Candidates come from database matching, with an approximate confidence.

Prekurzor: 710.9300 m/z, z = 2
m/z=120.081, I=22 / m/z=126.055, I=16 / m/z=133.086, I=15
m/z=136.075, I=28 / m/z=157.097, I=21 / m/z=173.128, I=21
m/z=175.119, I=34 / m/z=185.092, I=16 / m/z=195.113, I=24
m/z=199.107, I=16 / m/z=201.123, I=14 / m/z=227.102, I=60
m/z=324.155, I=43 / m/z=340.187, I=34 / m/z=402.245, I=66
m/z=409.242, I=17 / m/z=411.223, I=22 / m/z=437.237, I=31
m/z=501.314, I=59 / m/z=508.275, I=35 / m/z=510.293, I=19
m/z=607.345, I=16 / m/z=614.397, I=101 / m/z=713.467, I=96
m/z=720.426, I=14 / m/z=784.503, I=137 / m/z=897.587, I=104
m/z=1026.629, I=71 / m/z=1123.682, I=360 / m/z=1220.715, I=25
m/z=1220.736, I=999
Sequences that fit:
* LSPPELAVLVGGLR, probability 99%
Formula: C65H113N17O18 | Theoretical neutral mass: 1419.8449 Da | Error: +0.3 ppm | Share of listed intensity explained: 95% | Bonds covered: 10 of 13 | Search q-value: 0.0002 | Protein match: Catalase-peroxidase (katG, A0AA44WD45) | Protein positions: 652-665
What each peak is: y12 at 1220.74 | y11 at 1123.68 | y8 at 784.50 | y9 at 897.59 | y6 at 614.40 | y7 at 713.47 | y10 at 1026.63 | y4 at 402.25 | internal PE at 227.10 | y5 at 501.31 | internal PPE at 324.16 | internal PPELA at 508.28 | y1 at 175.12 | internal PEL at 340.19 | internal PPEL at 437.24 | internal PP at 195.11 | internal PELA at 411.22 | a2 at 173.13 | internal VG at 157.10 | internal PELAV at 510.29 | internal PE-CO at 199.11 | internal PPELAV at 607.35 | internal SP at 185.09 | b2 at 201.12

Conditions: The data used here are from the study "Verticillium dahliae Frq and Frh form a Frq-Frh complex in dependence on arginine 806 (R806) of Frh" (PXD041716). Source organism: Verticillium dahliae JR2. Sample conditions: strain: JR2; material: mycelium; medium: simulated xylem medium; time: 2 days; extract: GFP pull-down eluate. Enzyme: trypsin. Measurements were performed with Q Exactive HF as the instrument. Charge deconvolution was applied to those fragments whose charge was readable.